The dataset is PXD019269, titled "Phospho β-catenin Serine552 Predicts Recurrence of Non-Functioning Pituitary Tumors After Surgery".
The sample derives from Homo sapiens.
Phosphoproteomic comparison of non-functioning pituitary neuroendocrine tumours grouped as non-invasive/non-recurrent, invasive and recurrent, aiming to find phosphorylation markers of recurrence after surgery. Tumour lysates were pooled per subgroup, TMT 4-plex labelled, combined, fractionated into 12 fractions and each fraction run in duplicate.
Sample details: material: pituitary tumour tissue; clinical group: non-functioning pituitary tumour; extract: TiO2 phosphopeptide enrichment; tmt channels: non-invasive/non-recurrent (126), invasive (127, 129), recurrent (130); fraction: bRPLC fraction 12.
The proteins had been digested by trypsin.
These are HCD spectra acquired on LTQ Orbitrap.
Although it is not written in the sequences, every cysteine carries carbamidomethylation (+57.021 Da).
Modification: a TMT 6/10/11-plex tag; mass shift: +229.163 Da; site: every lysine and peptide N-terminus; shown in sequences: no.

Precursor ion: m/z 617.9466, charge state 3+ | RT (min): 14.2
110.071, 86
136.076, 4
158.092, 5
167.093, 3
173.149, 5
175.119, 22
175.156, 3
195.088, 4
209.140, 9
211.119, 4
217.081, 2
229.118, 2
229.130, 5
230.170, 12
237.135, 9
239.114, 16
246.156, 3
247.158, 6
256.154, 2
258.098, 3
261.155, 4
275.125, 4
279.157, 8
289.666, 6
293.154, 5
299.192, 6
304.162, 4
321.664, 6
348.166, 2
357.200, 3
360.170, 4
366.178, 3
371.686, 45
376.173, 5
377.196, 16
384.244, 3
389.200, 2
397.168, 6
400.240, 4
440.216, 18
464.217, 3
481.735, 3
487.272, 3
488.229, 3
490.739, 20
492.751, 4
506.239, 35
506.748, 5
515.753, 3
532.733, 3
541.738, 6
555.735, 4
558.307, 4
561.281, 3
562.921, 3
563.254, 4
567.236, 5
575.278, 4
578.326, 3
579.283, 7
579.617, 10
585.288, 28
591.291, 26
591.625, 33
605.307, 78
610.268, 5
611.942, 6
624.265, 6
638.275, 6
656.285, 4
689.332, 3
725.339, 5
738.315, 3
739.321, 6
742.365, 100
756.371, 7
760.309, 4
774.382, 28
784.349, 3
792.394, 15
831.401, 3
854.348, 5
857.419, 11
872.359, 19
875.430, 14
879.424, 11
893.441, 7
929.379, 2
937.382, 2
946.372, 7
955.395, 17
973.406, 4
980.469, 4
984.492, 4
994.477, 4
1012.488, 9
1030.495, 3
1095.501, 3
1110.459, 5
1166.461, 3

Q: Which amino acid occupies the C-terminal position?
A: R, that is, arginine.

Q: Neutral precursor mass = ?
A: Using (m/z − 1.00728) × 3, the mass is 1850.818 Da.

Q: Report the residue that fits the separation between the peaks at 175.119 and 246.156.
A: Difference 71.037, in line with alanine (A) (residue mass 71.037).

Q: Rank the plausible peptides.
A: S[+79.9663]TSATDTHHVEMAR
How sure: very high

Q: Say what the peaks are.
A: 742.365 -> y6+, 110.071 -> imm. H, 605.307 -> y5+, 371.686 -> y6++, 506.239 -> y4+, 774.382 -> b6-H3PO4+, 585.288 -> p-H3PO4+++, 175.119 -> y1+, 490.739 -> y8++, 872.359 -> b6+, 440.216 -> y7++, 955.395 -> b7-H2O+, 239.114 -> int TH, 377.196 -> y3+, 875.430 -> b7-H3PO4+, 230.170 -> intact tag, 879.424 -> y7+, 237.135 -> int HV, 209.140 -> int HV-CO, 1012.488 -> b8-H3PO4+, 624.265 -> b9++, 611.942 -> p-H2O+++, 397.168 -> b1+, 739.321 -> b5-H2O+, 638.275 -> b4-H2O+, 725.339 -> y6-NH3+, 158.092 -> y1-NH3+, 567.236 -> b3-H2O+, 854.348 -> b6-H2O+, 506.748 -> b8-H3PO4++, 229.130 -> y2-NH3+, 376.173 -> int THH, 1110.459 -> b8+, 211.119 -> int TH-CO, 558.307 -> b4-H3PO4+, 575.278 -> b9-H3PO4++, 656.285 -> b4+, 980.469 -> y8+, 275.125 -> int HH, 973.406 -> b7+, 400.240 -> b2-H3PO4+, 360.170 -> y3-NH3+, 555.735 -> b8++, 738.315 -> b11++, 689.332 -> b11-H3PO4++, 1095.501 -> y9+, 246.156 -> y2+, 488.229 -> y4-H2O+, 487.272 -> b3-H3PO4+, 481.735 -> y8-H2O++, 366.178 -> int HVE, 348.166 -> int HVE-H2O, 229.118 -> int VE, 217.081 -> int TD

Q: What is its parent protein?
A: Branched-chain alpha-ketoacid dehydrogenase kinase (BCKDK, O14874), residues 31 to 44.

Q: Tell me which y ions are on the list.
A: y1, y2, y3, y4, y5, y6, y7, y8 and y9.